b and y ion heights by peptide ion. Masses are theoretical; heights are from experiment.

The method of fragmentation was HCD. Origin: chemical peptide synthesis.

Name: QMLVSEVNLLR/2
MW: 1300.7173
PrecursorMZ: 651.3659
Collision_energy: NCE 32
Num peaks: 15
175.1190 10 y1
260.1064 23 b2
288.2030 4 y2
373.1904 21 b3
401.2871 3 y3
415.7402 1 y7 2+
465.2744 1 y8 2+
472.2588 1 b4
515.3300 10 y4
614.3984 18 y5
743.4410 17 y6
830.4730 100 y7
929.5414 47 y8
1042.6255 46 y9
1173.6660 4 y10

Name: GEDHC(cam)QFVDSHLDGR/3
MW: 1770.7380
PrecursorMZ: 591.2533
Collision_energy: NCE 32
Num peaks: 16
175.1190 48 y1
232.1404 98 y2
299.1588 55 y5 2+
342.6748 100 y6 2+
347.1674 35 y3
400.1883 28 y7 2+
460.2514 73 y4
523.2567 24 y9 2+
597.3104 37 y5
667.3013 25 y11 2+
684.3423 41 y6
727.2464 31 b6
799.3693 73 y7
874.3148 45 b7
1045.5061 22 y9
1088.4102 21 b9

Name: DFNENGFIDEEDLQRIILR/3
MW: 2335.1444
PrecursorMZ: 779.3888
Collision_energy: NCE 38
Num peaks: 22
175.1190 61 y1
263.1026 33 b2
288.2030 11 y2
335.7398 2 y5 2+
377.1456 14 b3
399.7690 2 y6 2+
401.2871 12 y3
456.3111 83 y7 2+
506.1881 8 b4
513.8246 23 y8 2+
514.3712 11 y4
578.3458 28 y9 2+
642.8671 100 y10 2+
700.3806 59 y11 2+
756.9227 66 y12 2+
830.4568 29 y13 2+
858.9676 77 y14 2+
911.6149 11 y7
915.9891 57 y15 2+
980.5104 24 y16 2+
1037.5319 24 y17 2+
1155.6844 2 y9

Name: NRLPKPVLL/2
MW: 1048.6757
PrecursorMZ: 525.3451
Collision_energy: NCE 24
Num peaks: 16
132.1019 1 y1
245.1860 12 y2
271.1513 5 b2
305.1952 1 b5 2+
353.7216 5 b6 2+
384.2354 12 b3
403.2558 44 b7 2+
441.3072 18 y4
459.7978 100 b8 2+
481.2881 2 b4
569.4021 1 y5
609.3831 28 b5
666.4549 2 y6
706.4359 1 b6
779.5389 1 y7
805.5043 9 b7

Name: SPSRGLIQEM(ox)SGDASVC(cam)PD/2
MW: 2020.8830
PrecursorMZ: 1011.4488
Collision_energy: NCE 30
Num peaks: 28
134.0448 2 y1
185.0921 2 b2
231.0975 100 y2
391.1282 78 y3
428.2252 4 b4
484.7616 1 b9 2+
485.2467 2 b5
558.2793 2 b10 2+
577.2286 1 y5
598.3307 9 b6
601.7953 1 b11 2+
687.8195 8 b13 2+
711.4148 22 b7
723.3381 6 b14 2+
766.8541 6 b15 2+
816.3883 3 b16 2+
839.4734 13 b8
896.4036 2 b17 2+
907.3462 1 y9
968.5160 9 b9
1115.5514 5 b10
1202.5834 1 b11
1259.6049 2 b12
1374.6318 7 b13
1445.6689 4 b14
1532.7009 3 b15
1631.7694 7 b16
1791.8000 3 b17

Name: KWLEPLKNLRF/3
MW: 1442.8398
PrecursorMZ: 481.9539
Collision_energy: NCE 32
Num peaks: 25
166.0863 6 y1
279.1577 1 b4 2+
315.1815 3 b2
322.1874 7 y2
327.6841 1 b5 2+
339.2083 14 y5 2+
395.7503 4 y6 2+
428.2656 7 b3
435.2714 19 y3
444.2767 87 y7 2+
448.2737 1 b7 2+
508.7980 11 y8 2+
549.3143 100 y4
557.3082 35 b4
561.8372 1 b9 2+
565.3400 28 y9 2+
654.3610 8 b5
658.3797 63 y10 2+
677.4093 76 y5
767.4450 7 b6
790.4934 14 y6
887.5461 62 y7
895.5400 1 b7
1016.5887 20 y8
1129.6729 6 y9

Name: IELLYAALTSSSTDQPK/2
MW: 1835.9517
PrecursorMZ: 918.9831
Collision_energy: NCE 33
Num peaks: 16
147.1128 20 y1
243.1339 100 b2
244.1656 28 y2
356.2180 92 b3
372.2242 14 y3
469.3021 16 b4
588.2988 10 y5
762.3629 18 y7
774.4396 14 b7
849.3948 35 y8
950.4425 86 y9
1063.5266 51 y10
1134.5637 55 y11
1205.6008 52 y12
1368.6642 65 y13
1481.7482 12 y14

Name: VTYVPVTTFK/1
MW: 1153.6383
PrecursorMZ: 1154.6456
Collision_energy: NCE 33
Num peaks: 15
147.1128 6 y1
201.1234 10 b2
294.1812 15 y2
364.1867 26 b3
395.2289 19 y3
463.2551 10 b4
496.2766 42 y4
560.3079 5 b5
595.3450 4 y5
659.3763 1 b6
692.3978 100 y6
791.4662 7 y7
861.4716 1 b8
954.5295 3 y8
1055.5771 1 y9

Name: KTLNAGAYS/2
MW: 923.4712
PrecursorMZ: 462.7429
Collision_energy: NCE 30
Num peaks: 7
106.0499 66 y1
269.1132 38 y2
293.1714 10 b6 2+
343.2340 6 b3
585.3355 16 b6
656.3726 100 b7
819.4359 33 b8

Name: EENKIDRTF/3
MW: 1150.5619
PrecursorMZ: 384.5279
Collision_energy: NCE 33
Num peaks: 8
166.0863 12 y1
267.1339 11 y2
390.2242 5 y6 2+
423.2350 32 y3
447.2456 3 y7 2+
538.2620 100 y4
651.3461 45 y5
779.4410 3 y6

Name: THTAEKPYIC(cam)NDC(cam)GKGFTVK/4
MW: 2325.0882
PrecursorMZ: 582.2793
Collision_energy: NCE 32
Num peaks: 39
147.1128 34 y1
239.1139 100 b2
246.1812 8 y2
340.1616 14 b3
347.2289 7 y3
368.7213 2 y7 2+
383.1981 3 b7 2+
411.1987 5 b4
448.7366 24 y8 2+
464.7298 4 b8 2+
494.2973 3 y4
506.2500 5 y9 2+
521.2719 3 b9 2+
540.2413 12 b5
551.3188 18 y5
553.5937 23 y14 3+
563.2715 7 y10 2+
596.2920 5 y15 3+
601.2872 2 b10 2+
643.2868 25 y11 2+
658.3086 2 b11 2+
662.9852 6 y17 3+
668.3362 7 b6
679.4138 3 y6
694.3120 3 b18 3+
696.6678 37 y18 3+
699.8289 21 y12 2+
715.8221 5 b12 2+
736.4352 10 y7
781.3605 15 y13 2+
824.3481 4 b14 2+
829.8869 46 y14 2+
893.9344 5 y15 2+
896.4658 7 y8
958.4557 4 y16 2+
1011.4928 4 y9
1125.5358 3 y10
1285.5664 5 y11
1398.6504 2 y12